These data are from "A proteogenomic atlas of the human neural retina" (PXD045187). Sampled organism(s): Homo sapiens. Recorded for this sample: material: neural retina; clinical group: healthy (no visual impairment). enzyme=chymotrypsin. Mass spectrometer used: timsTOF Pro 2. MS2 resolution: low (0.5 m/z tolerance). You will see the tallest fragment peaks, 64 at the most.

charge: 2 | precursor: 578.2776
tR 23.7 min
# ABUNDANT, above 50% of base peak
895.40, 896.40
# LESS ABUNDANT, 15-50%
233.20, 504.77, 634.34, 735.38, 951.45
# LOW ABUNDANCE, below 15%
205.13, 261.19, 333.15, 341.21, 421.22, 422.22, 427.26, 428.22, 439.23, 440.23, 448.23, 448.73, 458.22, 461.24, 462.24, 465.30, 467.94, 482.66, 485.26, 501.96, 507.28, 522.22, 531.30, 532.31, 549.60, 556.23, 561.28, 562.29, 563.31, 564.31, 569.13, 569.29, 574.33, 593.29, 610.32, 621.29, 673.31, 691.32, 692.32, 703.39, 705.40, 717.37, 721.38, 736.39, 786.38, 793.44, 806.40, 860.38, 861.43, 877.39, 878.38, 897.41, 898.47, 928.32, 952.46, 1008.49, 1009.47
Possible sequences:
* FIC(cam)TAKTEW (99%)
Modifications: carbamidomethylation on C3 | Matched intensity: 66% | Backbone bonds with an ion: 7 of 8 | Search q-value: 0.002
Assignments:
895.40 → y7
896.40 → y7 M+1
735.38 → y6
233.20 → a2
634.34 → y5
951.45 → b8
504.77 → y8²⁺
421.22 → b3
563.31 → y4
736.39 → y6 M+1
448.23 → y7²⁺
952.46 → b8 M+1
593.29 → b5
564.31 → y4 M+1
878.38 → y7-NH3
261.19 → b2
717.37 → y6-H2O
703.39 → b6-H2O
721.38 → b6
877.39 → y7-H2O
1008.49 → y8
522.22 → b4
205.13 → y1